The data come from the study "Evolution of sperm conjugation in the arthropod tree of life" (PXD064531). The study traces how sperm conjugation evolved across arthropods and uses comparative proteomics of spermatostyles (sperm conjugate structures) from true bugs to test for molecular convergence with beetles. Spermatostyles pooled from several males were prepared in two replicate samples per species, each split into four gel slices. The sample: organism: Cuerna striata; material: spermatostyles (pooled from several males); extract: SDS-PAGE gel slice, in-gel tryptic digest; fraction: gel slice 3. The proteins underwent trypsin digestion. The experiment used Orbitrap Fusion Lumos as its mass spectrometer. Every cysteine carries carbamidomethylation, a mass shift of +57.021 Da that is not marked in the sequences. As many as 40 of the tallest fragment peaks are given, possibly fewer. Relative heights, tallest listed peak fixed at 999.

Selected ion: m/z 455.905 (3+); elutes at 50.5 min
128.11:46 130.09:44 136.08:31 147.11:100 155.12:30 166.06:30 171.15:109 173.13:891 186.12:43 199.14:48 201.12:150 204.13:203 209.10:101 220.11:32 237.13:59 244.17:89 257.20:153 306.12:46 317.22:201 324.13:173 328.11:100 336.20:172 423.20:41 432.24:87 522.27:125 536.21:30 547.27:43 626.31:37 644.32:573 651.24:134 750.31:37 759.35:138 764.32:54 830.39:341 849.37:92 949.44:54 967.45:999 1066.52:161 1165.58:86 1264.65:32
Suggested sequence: TVVVHADPDDLGK
Match probability: 99%
Formula: C59H96N16O21 | Calculated mass: 1364.6936 Da | Explained intensity: 84% | Backbone bonds with an ion: 12 of 12 | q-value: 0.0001 | Protein match: Superoxide dismutase copper/zinc binding domain-containing protein (g.35013, A0A1B6FBH4) | Residues: 80-92 | Measured neutral mass: 1364.693 Da
Explained peaks: 130.09 is y1-17, 147.11 is y1, 171.15 is int(VV-28), 173.13 is a2, 186.12 is y2-18, 199.14 is int(VV), 201.12 is b2, 204.13 is y2, 209.10 is int(HA), 237.13 is int(VH), 317.22 is y3, 324.13 is int(HAD), 328.11 is int(DPD), 336.20 is int(VVH), 423.20 is int(VHAD), 432.24 is y4, 547.27 is y5, 626.31 is y6-18, 644.32 is y6, 759.35 is y7, 830.39 is y8, 949.44 is y9-18, 967.45 is y9, 1066.52 is y10, 1165.58 is y11, 1264.65 is y12